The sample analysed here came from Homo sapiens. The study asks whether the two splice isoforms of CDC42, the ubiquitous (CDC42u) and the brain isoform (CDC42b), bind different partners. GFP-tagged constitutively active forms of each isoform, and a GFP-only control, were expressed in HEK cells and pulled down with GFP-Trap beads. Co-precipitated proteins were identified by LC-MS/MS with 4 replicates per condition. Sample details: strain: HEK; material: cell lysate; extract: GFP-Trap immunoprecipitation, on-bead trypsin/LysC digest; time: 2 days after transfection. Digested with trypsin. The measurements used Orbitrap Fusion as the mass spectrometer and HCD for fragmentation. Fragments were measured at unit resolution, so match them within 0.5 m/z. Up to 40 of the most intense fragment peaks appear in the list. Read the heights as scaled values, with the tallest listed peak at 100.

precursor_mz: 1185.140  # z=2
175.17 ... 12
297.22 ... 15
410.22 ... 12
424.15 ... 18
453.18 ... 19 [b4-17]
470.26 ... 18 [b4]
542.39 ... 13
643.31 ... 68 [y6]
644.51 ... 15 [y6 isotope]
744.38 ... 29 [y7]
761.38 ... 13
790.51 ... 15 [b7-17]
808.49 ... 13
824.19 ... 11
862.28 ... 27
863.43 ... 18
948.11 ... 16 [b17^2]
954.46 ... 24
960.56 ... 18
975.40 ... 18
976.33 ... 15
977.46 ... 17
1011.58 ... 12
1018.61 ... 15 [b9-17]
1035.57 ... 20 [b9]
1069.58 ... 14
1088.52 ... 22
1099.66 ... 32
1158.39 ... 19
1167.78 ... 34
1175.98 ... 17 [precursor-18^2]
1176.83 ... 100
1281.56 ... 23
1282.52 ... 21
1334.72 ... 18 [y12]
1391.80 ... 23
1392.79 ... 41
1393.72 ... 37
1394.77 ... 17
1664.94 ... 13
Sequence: QLEVVHTLDGKEYITPAQISK
Assignment confidence: 0.90
Molecular formula: C106H173N27O34
Monoisotopic mass: 2368.2638 Da
Share of listed intensity explained: 28%
Bond coverage: 5 of 20
Residues the ladder does not order: Q1-V4, V5-D9, G10-I14, P16-A17, Q18-K21